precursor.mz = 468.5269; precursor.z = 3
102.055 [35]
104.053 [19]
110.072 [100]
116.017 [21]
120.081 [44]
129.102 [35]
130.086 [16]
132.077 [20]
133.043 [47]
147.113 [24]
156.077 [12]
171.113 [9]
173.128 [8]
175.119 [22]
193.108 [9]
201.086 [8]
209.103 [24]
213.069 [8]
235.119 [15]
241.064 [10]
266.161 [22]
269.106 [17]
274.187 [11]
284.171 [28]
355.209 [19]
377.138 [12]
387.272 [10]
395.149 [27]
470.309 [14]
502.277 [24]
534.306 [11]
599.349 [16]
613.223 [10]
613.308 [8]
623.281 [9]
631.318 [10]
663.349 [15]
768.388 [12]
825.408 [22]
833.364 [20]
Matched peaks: y1 +K at 147.113, y2 +H at 284.171, y3 +A at 355.209, y4 +F at 502.277, y5 +E at 631.318, b3 +C(cam)PH at 395.149, b5 +MS at 613.223, y1-H2O at 129.102, y1-NH3 at 130.086, y2-H2O at 266.161, y5-H2O at 613.308, b3-H2O at 377.138, a1 at 133.043, AH internal at 209.103, PH internal at 235.119, HM internal at 269.106, immonium E at 102.055, immonium M at 104.053, immonium H at 110.072, immonium F at 120.081
Peptide matches:
1) C(cam)PHMSC(cam)EFAHK (firm, 99%)
Mods: carbamidomethylation on C1 and carbamidomethylation on C6; Elemental formula: C58H86N18O17S3; Calculated monoisotopic mass: 1402.5580 Da; Precursor error: +0.6 ppm; Share of listed intensity explained: 67%; Bonds covered: 7 of 10; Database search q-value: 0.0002

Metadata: This one is from Sparus aurata. Conditions of this sample: material: skin mucus; treatment: hypoxia. The proteins underwent trypsin digestion. Instrument = Q Exactive.